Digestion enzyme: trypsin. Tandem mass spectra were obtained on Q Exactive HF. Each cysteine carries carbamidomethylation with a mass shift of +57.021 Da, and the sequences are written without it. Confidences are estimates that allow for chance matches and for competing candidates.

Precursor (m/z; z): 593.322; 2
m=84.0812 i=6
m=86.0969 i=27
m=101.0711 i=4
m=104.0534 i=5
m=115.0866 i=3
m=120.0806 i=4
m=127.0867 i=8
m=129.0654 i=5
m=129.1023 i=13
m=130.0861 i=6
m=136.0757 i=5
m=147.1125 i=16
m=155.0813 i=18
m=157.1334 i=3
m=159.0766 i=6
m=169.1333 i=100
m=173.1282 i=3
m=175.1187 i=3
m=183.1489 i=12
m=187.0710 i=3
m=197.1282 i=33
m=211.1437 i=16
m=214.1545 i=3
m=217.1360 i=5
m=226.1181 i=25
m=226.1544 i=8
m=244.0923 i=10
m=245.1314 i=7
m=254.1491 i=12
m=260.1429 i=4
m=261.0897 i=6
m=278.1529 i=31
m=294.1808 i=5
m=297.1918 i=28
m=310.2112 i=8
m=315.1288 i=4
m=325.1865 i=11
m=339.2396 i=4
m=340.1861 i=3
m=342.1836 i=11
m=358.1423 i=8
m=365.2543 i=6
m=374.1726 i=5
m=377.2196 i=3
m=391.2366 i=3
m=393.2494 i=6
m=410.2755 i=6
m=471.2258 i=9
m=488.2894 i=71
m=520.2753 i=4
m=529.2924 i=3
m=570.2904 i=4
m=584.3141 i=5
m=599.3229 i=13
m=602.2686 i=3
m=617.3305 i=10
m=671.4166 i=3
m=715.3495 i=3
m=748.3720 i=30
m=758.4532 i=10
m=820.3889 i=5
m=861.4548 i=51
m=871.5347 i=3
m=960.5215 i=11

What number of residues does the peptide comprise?
11 residues in total.

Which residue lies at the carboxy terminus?
Lysine, K.

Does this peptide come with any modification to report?
No, none to report.

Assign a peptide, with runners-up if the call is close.
AGPVLMEPIMK
Confidence: 99%

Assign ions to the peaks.
147.1125: y1
278.1529: y2
391.2366: y3
488.2894: y4
617.3305: y5
748.3720: y6
861.4548: y7
960.5215: y8
529.2924: y9^2
129.0654: b2
226.1181: b3
325.1865: b4
129.1023: y1-18
130.0861: y1-17
260.1429: y2-18
599.3229: y5-18
101.0711: a2
297.1918: a4
584.3141: precursor-18^2
127.0867: int GP-28
155.0813: int GP
169.1333: int PV-28
183.1489: int PI-28
197.1282: int PV
211.1437: int PI
217.1360: int LM-28
245.1314: int LM
254.1491: int GPV
261.0897: int ME
310.2112: int PVL
340.1861: int EPI
342.1836: int PIM
358.1423: int MEP
374.1726: int LME
471.2258: int LMEP
570.2904: int PVLME
84.0812: imm(K-17)
86.0969: imm(L/I)
104.0534: imm(M)